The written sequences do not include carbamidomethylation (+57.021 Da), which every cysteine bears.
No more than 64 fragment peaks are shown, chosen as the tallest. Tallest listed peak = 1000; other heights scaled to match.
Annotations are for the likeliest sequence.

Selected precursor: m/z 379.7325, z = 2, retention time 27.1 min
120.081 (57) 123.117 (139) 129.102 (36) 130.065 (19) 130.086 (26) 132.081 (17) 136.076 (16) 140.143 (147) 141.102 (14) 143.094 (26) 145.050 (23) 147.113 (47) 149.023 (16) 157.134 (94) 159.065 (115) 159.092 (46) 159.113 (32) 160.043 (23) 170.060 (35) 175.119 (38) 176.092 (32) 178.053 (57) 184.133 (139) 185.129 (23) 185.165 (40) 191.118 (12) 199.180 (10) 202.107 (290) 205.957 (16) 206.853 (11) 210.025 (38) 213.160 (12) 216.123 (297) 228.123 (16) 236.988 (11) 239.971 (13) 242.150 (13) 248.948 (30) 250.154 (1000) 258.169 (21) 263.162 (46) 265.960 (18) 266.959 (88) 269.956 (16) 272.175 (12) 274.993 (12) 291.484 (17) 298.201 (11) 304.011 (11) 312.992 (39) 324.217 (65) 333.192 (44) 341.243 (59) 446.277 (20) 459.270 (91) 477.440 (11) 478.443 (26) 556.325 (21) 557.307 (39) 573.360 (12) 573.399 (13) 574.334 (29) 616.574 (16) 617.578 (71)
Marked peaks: 157.13: a2, 175.12: y1, 185.13: b2, 446.28: y4, 556.33: y5-H2O, 557.31: y5-NH3, 574.33: y5
Match: AIQASIR
Certainty: 45%
Other possibilities: ALQASLR - 45%

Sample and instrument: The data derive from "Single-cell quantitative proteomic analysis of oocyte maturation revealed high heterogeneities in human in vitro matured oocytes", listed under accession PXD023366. Source species: Homo sapiens. Experimental condition: material: oocyte (single cell); time: germinal vesicle stage; treatment: none (immature). Peptides were generated by digestion with trypsin. Data were collected with HCD fragmentation on Q Exactive HF.